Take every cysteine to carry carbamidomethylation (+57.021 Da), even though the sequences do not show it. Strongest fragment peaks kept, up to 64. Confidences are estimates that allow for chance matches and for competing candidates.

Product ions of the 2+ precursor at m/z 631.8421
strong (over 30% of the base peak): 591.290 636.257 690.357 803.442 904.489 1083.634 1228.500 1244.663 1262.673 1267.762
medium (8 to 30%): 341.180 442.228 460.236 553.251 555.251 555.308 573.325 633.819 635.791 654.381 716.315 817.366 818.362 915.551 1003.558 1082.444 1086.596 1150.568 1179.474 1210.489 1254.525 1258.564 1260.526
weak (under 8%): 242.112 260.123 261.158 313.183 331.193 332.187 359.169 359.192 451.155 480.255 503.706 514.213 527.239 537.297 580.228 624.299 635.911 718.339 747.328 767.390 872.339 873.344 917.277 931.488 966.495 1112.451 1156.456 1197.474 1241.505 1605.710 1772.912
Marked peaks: y(2) +NK at 261.158 | y(5) +CVA at 591.290 | y(6) +V at 690.357 | y(7) +I at 803.442 | y(8) +T at 904.489 | y(9) +V at 1003.558 | b(3) +TGT at 260.123 | b(4) +V at 359.192 | b(5) +T at 460.236 | b(6) +I at 573.325 | b(9) +VCV at 931.488 | y(10)-H2O at 1086.596 | b(3)-H2O at 242.112 | b(4)-H2O at 341.180 | b(5)-H2O at 442.228 | b(6)-H2O at 555.308 | b(7)-H2O at 654.381 | precursor at 1262.673
Assignment: TGTVTIVCVANK - very high
Modified residues: only the fixed ones | Calculated monoisotopic mass: 1261.6700 Da | Error: -0.3 ppm | Intensity explained: 42% | Bond coverage: 7 of 11 | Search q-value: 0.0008 | Measured neutral mass: 1261.670 Da | Residues whose order the peaks leave open: T1-T3, C8-V9, N11-K12

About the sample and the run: Derived from Mus musculus. Proteolysis: trypsin. Data were collected on timsTOF Pro 2. The software merged each recognised isotope cluster into one peak at charge 1.